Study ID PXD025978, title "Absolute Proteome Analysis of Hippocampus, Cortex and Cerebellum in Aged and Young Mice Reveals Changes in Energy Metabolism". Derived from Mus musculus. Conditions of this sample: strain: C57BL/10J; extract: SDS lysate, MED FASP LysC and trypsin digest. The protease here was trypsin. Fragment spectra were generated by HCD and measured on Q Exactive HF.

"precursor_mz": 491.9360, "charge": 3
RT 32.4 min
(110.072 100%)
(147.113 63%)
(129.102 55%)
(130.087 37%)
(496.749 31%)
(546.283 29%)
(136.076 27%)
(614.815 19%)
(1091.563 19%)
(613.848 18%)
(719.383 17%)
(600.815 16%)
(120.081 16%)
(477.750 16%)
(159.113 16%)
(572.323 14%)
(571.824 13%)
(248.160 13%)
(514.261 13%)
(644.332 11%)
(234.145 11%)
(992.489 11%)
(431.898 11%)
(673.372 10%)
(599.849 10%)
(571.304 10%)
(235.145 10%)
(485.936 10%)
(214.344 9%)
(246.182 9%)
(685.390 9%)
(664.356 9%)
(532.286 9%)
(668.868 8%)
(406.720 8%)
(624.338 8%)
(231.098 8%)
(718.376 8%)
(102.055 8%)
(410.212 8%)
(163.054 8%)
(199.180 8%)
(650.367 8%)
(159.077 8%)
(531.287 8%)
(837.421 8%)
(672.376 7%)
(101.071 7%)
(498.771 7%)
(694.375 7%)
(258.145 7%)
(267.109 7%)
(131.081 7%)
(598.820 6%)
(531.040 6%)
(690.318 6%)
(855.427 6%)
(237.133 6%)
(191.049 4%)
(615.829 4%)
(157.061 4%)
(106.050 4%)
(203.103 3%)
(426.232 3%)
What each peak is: 102.055 is imm(E), 110.072 is imm(H), 129.102 is y(1)-H2O, 130.087 is y(1)-NH3, 147.113 is y(1), 246.182 is y(2), 267.109 is b(2), 485.936 is parent-H2O 3+, 496.749 is b(8) 2+, 546.283 is b(9) 2+, 614.815 is b(10) 2+, 664.356 is b(11) 2+, 668.868 is y(11) 2+, 992.489 is b(8), 1091.563 is b(9)
Putative peptide: HENLRNIDVHVK, probability 0.99
Modified residues: none
Calculated monoisotopic mass: 1472.7848 Da
Matched intensity: 47%
Backbone bonds with an ion: 6 of 11
Species: Mus musculus